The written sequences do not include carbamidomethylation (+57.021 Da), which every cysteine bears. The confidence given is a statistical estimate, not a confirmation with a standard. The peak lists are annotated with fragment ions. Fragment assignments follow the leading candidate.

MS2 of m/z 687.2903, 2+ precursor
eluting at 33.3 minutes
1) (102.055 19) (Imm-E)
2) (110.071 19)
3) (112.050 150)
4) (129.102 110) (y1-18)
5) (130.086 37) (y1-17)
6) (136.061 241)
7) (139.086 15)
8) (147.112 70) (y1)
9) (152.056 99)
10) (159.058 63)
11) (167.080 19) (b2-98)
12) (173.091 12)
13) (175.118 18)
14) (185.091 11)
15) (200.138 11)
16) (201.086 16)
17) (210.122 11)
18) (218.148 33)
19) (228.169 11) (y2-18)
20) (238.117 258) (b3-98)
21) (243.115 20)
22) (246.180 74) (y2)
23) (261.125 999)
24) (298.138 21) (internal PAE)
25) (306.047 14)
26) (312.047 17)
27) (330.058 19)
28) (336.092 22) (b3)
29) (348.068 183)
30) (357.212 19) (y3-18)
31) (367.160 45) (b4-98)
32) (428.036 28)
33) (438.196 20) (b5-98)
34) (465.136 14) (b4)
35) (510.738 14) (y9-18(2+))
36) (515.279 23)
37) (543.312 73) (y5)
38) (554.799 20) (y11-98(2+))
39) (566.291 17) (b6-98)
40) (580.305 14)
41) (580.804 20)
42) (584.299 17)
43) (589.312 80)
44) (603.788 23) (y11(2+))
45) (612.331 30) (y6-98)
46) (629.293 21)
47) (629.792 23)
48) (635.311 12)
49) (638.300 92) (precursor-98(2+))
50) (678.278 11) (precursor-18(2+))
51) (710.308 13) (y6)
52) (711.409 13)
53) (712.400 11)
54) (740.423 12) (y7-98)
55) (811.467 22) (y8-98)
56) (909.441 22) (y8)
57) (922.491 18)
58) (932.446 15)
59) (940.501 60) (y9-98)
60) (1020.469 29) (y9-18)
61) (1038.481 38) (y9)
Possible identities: {"S(ph)PAEAKS(ph)PAEVK": 0.99}
Modifications: phosphorylation on S1 and phosphorylation on S7
Chemical formula: C52H90N14O25P2
Error: -1.2 ppm
Bond coverage: 7 of 11
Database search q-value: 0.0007
Source protein: Neurofilament heavy polypeptide (Nefh, P16884)
Taxon: Rattus norvegicus
Neutral mass: 1372.566 Da
Residues the ladder does not order: P2-A3, A5-K6, P8-E10

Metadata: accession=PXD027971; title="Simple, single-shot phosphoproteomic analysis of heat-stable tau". Organisms in this study: Macaca mulatta and Rattus norvegicus. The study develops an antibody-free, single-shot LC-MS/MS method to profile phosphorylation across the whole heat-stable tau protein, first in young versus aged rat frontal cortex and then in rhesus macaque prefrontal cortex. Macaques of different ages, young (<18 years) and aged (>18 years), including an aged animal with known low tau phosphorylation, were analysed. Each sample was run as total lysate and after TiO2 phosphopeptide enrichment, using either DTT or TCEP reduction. Digest: trypsin. Spectra were acquired on Q Exactive.